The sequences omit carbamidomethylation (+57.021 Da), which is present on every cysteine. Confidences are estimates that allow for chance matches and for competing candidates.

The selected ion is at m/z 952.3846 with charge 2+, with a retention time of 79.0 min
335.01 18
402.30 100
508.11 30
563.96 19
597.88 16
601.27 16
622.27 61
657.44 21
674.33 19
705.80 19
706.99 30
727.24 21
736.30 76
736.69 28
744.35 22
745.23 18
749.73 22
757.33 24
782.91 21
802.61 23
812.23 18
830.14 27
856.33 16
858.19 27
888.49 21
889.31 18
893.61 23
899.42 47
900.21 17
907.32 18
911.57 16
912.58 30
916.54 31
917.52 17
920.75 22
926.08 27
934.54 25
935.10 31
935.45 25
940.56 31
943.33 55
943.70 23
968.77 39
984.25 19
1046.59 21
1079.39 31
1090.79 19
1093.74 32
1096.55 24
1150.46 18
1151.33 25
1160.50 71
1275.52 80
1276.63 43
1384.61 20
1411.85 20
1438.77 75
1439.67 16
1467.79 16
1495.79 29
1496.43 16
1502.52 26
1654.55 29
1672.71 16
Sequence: MGGYGYDNM(ox)YNGYGLGR
P(correct): 0.99
Modifications: oxidation on M9; Theoretical neutral mass: 1902.7665 Da; Matched intensity: 46%; Backbone bonds with an ion: 10 of 16; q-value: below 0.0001; Protein: Uncharacterized protein (AB1Y20_014688, A0AB34IBK7); Residues: 55-71; Observed mass: 1902.755 Da
Peak labels: [(402.30, "y4"), (1275.52, "y11"), (736.30, "y7"), (1438.77, "y12"), (1160.50, "y10"), (622.27, "y6"), (943.33, "p-H2O++"), (899.42, "y8"), (1276.63, "y11 isotope"), (1495.79, "y13"), (1654.55, "b15-H2O"), (858.19, "b8"), (1502.52, "b13"), (1151.33, "b10-NH3"), (744.35, "b7"), (1046.59, "y9"), (1150.46, "b10-H2O"), (1439.67, "y12 isotope"), (601.27, "a6"), (1672.71, "b15")]

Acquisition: Sampled organism(s): Prymnesium parvum. Experimental condition: strain: 12B1; material: lyophilized cell pellet; extract: tryptic peptides (urea/SDS lysate). Protein cleavage by trypsin. Recorded with CID fragmentation (instrument: Orbitrap Fusion). The fragment scans are low resolution (about ±0.5 m/z).